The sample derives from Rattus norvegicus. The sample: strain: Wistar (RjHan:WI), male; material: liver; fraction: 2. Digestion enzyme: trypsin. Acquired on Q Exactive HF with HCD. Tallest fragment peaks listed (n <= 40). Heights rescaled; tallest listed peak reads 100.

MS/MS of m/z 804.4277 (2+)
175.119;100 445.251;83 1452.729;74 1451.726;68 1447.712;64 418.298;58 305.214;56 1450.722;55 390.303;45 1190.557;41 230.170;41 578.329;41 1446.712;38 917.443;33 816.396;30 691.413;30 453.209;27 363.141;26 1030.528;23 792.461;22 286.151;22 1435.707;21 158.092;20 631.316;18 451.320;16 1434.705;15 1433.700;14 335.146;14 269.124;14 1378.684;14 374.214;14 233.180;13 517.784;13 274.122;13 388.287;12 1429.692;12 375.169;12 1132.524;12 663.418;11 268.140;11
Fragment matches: 175.119 = y(1), 374.214 = y(3), 445.251 = y(4), 631.316 = y(6), 816.396 = y(8), 917.443 = y(9), 1030.528 = y(10), 1190.557 = y(11), 418.298 = b(1), 578.329 = b(2), 691.413 = b(3), 792.461 = b(4), 158.092 = y(1)-NH3, 286.151 = y(2)-NH3, 390.303 = a(1), 663.418 = a(3), 274.122 = C[+57.0215]L internal, 375.169 = C[+57.0215]LT internal, 305.214 = intact tag
Putative peptide: [+304.2071]-LC[+57.0215]LTGQGEAAQR 99%
Chemical formula: C60[13C]7H115N19[15N]2O22S
Precursor mass error: -0.8 ppm
Share of listed intensity explained: 54%
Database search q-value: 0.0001
Precursor neutral mass: 1606.841 Da